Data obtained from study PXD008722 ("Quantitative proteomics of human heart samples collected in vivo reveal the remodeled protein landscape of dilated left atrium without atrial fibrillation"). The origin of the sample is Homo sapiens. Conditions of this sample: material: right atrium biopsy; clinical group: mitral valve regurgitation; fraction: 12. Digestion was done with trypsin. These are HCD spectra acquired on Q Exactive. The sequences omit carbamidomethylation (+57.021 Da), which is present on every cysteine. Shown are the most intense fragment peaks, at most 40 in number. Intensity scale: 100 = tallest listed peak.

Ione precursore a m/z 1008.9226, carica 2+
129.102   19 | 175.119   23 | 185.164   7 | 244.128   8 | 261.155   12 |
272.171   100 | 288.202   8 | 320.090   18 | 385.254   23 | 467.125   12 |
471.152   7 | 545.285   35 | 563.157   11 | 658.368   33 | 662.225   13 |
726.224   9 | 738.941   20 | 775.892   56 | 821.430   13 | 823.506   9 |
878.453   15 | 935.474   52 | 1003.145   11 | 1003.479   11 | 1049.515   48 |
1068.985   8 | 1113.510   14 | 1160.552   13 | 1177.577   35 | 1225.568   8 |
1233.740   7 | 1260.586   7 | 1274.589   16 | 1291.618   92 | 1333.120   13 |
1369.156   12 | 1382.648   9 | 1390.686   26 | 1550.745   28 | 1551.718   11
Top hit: GDM(+15.99)M(+15.99)CVNQNGGYLCIPR, 99%
Molecular formula: C80H129N25O28S4
Matched intensity: 67%
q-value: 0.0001
Species: Homo sapiens
Fragment assignments: {"y2": 272.171, "y11": 1291.618, "y8": 935.474, "y9": 1049.515, "y4": 545.285, "y10": 1177.577, "y5": 658.368, "y12": 1390.686, "y3": 385.254, "y1": 175.119, "b3": 320.090, "y11-NH3": 1274.589, "y7": 878.453, "y10-NH3": 1160.552, "y6": 821.430, "b6-CH4SO": 662.225, "b4": 467.125, "b5-CH4SO": 563.157, "b6": 726.224}